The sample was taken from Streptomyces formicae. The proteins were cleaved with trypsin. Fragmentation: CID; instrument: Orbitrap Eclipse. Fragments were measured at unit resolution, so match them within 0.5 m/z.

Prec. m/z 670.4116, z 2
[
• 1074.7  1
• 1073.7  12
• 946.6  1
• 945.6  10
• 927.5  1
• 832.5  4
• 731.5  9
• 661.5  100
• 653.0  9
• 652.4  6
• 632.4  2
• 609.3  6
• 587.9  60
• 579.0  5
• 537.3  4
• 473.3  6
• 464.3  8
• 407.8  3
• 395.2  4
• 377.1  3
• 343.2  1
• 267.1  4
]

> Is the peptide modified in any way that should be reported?
Yes - a TMTpro tag on the N-terminus.

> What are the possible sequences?
[TMTpro]-ITLVTLQTF
Estimated confidence: 99%
Next best: nothing close

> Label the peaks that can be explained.
mz,ion
267.1,y2 +TF
395.2,y3 +Q
609.3,y5 +TL
632.4,b3 +[TMTpro]-ITL
731.5,b4 +V
832.5,b5 +T
945.6,b6 +L
1073.7,b7 +Q
377.1,y3-18
927.5,b6-18
661.5,precursor-18^2
946.6,b6 iso1
1074.7,b7 iso1